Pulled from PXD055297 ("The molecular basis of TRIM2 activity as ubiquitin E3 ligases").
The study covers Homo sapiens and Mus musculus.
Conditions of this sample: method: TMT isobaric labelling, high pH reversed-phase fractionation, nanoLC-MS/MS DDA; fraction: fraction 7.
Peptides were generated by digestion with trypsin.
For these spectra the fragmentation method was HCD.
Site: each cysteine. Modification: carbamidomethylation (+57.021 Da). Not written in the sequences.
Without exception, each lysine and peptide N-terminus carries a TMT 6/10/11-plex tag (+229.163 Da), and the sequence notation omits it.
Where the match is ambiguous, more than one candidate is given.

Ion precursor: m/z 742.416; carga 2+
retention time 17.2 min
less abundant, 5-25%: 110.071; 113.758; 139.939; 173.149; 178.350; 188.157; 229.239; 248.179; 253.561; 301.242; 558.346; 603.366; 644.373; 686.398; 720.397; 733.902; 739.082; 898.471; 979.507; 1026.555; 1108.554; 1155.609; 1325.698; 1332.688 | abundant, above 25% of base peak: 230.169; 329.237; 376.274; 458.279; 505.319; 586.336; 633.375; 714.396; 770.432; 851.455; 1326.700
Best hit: VEQQHQEK (99%)
Chemical formula: C58[13C]8H108N16[15N]2O20
Theoretical neutral mass: 1482.8196 Da
Matched intensity: 70%
Residues the ladder does not order: none
Peak assignments: 230.169 -> intact tag; 376.274 -> y1; 458.279 -> b2; 770.432 -> y4; 633.375 -> y3; 329.237 -> b1; 714.396 -> b4; 505.319 -> y2; 586.336 -> b3; 851.455 -> b5; 301.242 -> a1; 733.902 -> p-NH3++; 1108.554 -> b7; 686.398 -> a4; 979.507 -> b6; 558.346 -> a3; 1026.555 -> y6; 110.071 -> H immonium